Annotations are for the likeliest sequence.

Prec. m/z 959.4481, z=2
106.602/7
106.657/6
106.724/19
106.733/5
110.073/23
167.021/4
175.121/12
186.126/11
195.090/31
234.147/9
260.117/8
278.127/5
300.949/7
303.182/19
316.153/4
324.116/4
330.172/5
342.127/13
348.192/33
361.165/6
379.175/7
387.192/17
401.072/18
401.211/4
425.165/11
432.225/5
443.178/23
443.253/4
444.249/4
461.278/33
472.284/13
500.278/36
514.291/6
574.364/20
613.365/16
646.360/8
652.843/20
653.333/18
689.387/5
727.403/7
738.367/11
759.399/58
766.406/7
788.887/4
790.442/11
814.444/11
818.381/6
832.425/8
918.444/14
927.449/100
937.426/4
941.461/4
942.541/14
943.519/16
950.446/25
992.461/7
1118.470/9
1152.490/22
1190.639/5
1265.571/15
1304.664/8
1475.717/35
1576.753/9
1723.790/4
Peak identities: 110.073 (immonium H); 175.121 (y1); 195.090 (b2); 278.127 (b3-CH4SO); 303.182 (y2); 324.116 (b3-H2O); 342.127 (b3); 379.175 (b4-CH4SO); 401.211 (int. GETL); 425.165 (b4-H2O); 432.225 (y3); 443.178 (b4); 646.360 (y5); 738.367 (y12++); 766.406 (b7); 788.887 (y13++); 832.425 (y7); 927.449 (precursor-CH4SO++); 950.446 (precursor-H2O++); 992.461 (y8); 1152.490 (y9); 1265.571 (y10); 1475.717 (y12); 1576.753 (y13); 1723.790 (y14)
Leading candidate: HGM[Oxidation]TPIIC[Carbamidomethyl]C[Carbamidomethyl]GETLEQR
Certainty: 0.99
Modified residues: oxidation on M3, carbamidomethylation on C8 and carbamidomethylation on C9 | Formula: C77H128N24O27S3 | Matched intensity: 45% | Cleavages seen: 11 of 15 | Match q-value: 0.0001 | Protein: Triosephosphate isomerase (tpiA, A0A1D2K0X9) | Taxon: Brochothrix thermosphacta | Precursor neutral mass: 1916.882 Da

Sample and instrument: Experimental condition: material: bacterial cells; medium: meat simulation medium; time: exponential growth phase. The enzyme used for digestion was trypsin. Acquired on Q Exactive HF-X with HCD.